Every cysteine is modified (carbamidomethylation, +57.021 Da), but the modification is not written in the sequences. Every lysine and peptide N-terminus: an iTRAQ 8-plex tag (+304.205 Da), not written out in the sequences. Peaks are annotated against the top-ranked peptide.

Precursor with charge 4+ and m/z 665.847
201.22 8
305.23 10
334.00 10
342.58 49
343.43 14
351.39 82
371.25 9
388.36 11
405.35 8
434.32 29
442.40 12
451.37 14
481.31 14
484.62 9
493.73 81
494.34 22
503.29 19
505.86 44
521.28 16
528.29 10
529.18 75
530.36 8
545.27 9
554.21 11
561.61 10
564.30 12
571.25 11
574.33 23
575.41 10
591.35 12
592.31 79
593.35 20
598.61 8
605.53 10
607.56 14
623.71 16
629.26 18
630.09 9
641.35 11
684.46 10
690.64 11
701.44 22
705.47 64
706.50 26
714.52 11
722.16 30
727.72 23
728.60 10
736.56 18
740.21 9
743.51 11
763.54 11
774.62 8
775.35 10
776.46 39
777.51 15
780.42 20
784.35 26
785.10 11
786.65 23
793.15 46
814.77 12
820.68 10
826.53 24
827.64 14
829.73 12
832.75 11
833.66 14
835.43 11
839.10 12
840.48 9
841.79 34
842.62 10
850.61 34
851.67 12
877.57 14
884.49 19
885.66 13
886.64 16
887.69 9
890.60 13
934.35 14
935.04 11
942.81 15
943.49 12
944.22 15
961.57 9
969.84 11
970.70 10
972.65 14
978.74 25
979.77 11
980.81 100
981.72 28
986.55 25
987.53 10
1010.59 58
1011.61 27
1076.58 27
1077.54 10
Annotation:
m/z 388.36: y(3)
m/z 701.44: y(6)
m/z 351.39: y(6) 2+
m/z 607.56: y(10) 2+
m/z 736.56: y(12) 2+
m/z 793.15: y(13) 2+
m/z 529.18: y(13) 3+
m/z 850.61: y(14) 2+
m/z 978.74: y(17) 2+
m/z 434.32: b(1)
m/z 521.28: b(2)
m/z 592.31: b(3)
m/z 705.47: b(4)
m/z 776.46: b(5)
m/z 890.60: b(6)
m/z 961.57: b(7)
m/z 1076.58: b(8)
m/z 980.81: b(15) 2+
m/z 371.25: y(3)-NH3
m/z 503.29: b(2)-H2O
m/z 574.33: b(3)-H2O
m/z 575.41: b(3)-H2O isotope
m/z 593.35: b(3) isotope
m/z 706.50: b(4) isotope
m/z 777.51: b(5) isotope
m/z 1077.54: b(8) isotope
Best hit: ESALANADLEEIRQDQGQGRR (0.99)
Formula: C101[13C]7H182N37[15N]O40 | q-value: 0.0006 | From protein: RNA-binding protein 34 (Rbm34, Q5M9F1) | Position in protein: 120-140 | Neutral mass: 2659.359 Da | Stretches of unproven order: I12-D15, Q16-Q18, G19-R21

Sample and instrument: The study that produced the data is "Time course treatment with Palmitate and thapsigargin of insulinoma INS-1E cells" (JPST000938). The sample material stems from Rattus rattus. Sample conditions: material: INS-1E insulinoma cells; strain: INS-1E. Proteolysis: trypsin. The measurements used LTQ Orbitrap Velos as the mass spectrometer and CID for fragmentation. MS2 resolution: low (0.5 m/z tolerance).